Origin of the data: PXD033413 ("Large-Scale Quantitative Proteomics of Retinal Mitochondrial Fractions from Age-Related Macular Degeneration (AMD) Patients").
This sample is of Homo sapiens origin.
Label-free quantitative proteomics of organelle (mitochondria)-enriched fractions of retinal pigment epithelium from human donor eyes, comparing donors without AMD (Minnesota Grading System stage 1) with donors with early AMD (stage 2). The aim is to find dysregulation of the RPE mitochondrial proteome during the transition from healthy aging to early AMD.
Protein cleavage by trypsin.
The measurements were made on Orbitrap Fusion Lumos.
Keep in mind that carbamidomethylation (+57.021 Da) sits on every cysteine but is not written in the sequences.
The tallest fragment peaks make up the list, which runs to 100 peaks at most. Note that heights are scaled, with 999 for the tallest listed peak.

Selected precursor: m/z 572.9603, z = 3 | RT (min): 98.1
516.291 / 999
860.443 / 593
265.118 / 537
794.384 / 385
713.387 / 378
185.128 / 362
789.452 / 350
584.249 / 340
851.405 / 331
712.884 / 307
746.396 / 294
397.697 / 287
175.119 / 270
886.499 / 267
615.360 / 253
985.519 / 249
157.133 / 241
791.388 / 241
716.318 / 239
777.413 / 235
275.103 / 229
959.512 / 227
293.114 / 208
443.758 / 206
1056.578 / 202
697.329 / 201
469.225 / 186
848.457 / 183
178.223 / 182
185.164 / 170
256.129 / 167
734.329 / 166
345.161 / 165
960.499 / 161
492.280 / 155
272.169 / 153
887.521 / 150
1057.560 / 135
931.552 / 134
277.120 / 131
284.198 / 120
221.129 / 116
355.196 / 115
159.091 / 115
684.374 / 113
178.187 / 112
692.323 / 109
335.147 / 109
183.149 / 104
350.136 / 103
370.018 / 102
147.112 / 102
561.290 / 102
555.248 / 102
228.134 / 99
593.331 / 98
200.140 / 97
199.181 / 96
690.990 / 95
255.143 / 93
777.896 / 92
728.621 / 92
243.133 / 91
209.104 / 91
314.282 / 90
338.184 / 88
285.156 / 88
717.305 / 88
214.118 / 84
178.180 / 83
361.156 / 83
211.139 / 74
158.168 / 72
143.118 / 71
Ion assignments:
ion	m/z
y1	175.119
int GPT	256.129
a2	265.118
b2-H2O	275.103
b2	293.114
b3	350.136
y13^2+	684.374
y14^2+	712.884
y14^2+ M+1	713.387
y7	777.413
y8	848.457
b8-H2O	851.405
y9	985.519
y10	1056.578
Shortlist: {"YEGPTLAHAVELFGGR": "90%"}
Mass error: -2.4 ppm; Cleavages seen: 7 of 15; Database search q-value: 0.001; Observed mass: 1715.859 Da